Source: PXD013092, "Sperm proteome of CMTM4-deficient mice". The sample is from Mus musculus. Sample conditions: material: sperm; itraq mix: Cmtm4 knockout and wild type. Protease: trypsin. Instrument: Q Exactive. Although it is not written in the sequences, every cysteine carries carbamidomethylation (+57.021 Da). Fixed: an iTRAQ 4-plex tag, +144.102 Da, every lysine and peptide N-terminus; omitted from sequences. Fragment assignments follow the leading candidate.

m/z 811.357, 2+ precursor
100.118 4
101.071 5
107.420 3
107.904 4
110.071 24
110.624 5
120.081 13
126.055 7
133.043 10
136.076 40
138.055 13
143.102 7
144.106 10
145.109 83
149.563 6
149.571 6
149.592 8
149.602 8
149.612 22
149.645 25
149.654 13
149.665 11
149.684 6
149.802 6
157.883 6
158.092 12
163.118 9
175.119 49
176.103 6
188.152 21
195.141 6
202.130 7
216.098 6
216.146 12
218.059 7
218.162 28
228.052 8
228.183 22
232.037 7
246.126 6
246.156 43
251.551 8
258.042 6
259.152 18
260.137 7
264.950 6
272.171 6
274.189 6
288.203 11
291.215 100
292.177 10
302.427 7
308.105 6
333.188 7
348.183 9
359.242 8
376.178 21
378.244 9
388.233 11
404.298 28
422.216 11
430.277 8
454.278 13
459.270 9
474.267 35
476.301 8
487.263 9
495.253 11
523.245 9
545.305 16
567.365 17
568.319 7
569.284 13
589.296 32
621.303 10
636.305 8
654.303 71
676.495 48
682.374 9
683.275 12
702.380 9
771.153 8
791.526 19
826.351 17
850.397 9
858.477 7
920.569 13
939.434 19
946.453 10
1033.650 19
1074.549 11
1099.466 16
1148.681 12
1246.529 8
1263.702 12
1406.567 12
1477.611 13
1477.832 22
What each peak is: 175.119 y1 +R; 274.189 y2 +V; 654.303 y5 +GCY; 826.351 y7 +GN(deam); 939.434 y8 +L; 1099.466 y9 +C; 1246.529 y10 +F; 1406.567 y11 +C; 216.146 b1 +A; 376.178 b2 +C; 523.245 b3 +F; 683.275 b4 +C; 158.092 y1-NH3; 188.152 a1; 348.183 a2; 495.253 a3; 120.081 immonium F; 133.043 immonium C(cam); 136.076 immonium Y; 145.109 intact tag
Best hit: ACFCLGN(deam)GCYVR - 99%
Modified residues: deamidation on N7; Molecular formula: C65[13C]3H104N19[15N]O20S3; Matched intensity: 31%; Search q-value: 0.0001; Measured neutral mass: 1620.699 Da